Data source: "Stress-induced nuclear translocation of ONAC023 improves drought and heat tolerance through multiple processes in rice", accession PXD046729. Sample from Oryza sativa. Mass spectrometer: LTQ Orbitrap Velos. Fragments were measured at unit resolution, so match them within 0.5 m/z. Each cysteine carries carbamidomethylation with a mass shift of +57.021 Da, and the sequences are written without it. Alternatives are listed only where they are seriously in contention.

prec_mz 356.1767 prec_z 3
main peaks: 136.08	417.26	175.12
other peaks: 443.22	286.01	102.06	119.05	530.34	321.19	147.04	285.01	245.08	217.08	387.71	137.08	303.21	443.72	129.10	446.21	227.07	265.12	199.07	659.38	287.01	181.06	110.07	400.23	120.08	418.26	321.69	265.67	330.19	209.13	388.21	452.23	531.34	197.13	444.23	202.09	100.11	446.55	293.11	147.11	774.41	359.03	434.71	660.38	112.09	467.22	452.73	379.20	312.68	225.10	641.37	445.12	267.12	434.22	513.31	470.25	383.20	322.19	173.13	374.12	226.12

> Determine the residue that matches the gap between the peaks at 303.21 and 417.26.
Spacing 114.05 -> asparagine (N), residue mass 114.04.

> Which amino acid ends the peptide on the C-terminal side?
R (arginine).

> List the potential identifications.
T(+79.97)KPKDNQR (prob. 99%)

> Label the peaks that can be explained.
y3+ at 417.26; y1+ at 175.12; y7++ at 443.22; y2+ at 303.21; y3-NH3+ at 400.23; y3+ iso1 at 418.26; b2-NH3+ at 293.11

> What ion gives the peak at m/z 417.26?
For m/z 417.26, the assignment is y3+: the last 3 residues (NQR), charge 1+.

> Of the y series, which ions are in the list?
y1, y2, y3 and y7.